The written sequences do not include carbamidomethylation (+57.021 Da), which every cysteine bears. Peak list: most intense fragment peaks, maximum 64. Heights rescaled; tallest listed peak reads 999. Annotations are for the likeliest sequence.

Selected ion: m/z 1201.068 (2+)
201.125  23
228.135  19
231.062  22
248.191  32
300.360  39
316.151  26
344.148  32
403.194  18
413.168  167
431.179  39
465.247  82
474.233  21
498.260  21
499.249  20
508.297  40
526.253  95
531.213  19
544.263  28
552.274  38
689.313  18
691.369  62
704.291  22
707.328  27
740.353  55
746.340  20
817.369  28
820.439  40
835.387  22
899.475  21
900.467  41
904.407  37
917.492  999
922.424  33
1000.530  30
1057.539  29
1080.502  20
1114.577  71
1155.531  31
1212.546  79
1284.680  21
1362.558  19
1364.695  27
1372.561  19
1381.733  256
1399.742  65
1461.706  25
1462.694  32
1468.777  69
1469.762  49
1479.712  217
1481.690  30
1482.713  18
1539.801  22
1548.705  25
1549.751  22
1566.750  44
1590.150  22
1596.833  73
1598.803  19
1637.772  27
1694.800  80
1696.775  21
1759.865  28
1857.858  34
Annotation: {"508.297": "y4", "820.439": "y7 +PSQ", "917.492": "y8 +P", "1155.531": "y10 +GT[Phospho]", "1212.546": "y11 +G", "1479.712": "y14 +PGL", "740.353": "y14^2", "1566.750": "y15 +S", "1637.772": "y16 +A", "1694.800": "y17 +G", "1857.858": "y18 +Y", "231.062": "b2 +DD", "344.148": "b3 +L", "431.179": "b4 +S", "544.263": "b5 +L", "707.328": "b6 +Y", "835.387": "b8 +GA", "922.424": "b9 +S", "899.475": "y8-18", "900.467": "y8-17", "1000.530": "y9-98", "1080.502": "y9-18", "1057.539": "y10-98", "1114.577": "y11-98", "1284.680": "y13-98", "1381.733": "y14-98", "1461.706": "y14-18", "1462.694": "y14-17", "691.369": "y14-98^2", "1468.777": "y15-98", "1539.801": "y16-98", "1596.833": "y17-98", "413.168": "b4-18", "526.253": "b5-18", "689.313": "b6-18", "746.340": "b7-18", "817.369": "b8-18", "904.407": "b9-18", "316.151": "a3", "201.125": "internal LS", "228.135": "internal GLG"}
Best match: DDLSLYGASPGLGGT[Phospho]PPSQNNVR[Label:13C(6)]
Certainty: 99%
Modified residues: phosphorylation on T15 and a heavy SILAC label on R23
Formula: C92[13C]6H156N29O39P
Calculated monoisotopic mass: 2400.1054 Da
Intensity explained: 82%
Species: Homo sapiens

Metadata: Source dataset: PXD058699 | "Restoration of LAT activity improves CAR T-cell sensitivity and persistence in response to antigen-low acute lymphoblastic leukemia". The sample was taken from Homo sapiens. Sample details: strain: Jurkat (CD22BBz CAR clone) co-incubated with NALM6; material: cells; time: 15 min co-incubation; extract: phosphopeptides (TiO2 and Fe-NTA enrichment); fraction: high pH fraction 11. Digestion enzyme: trypsin. Spectra from Q Exactive HF-X, fragmentation method HCD.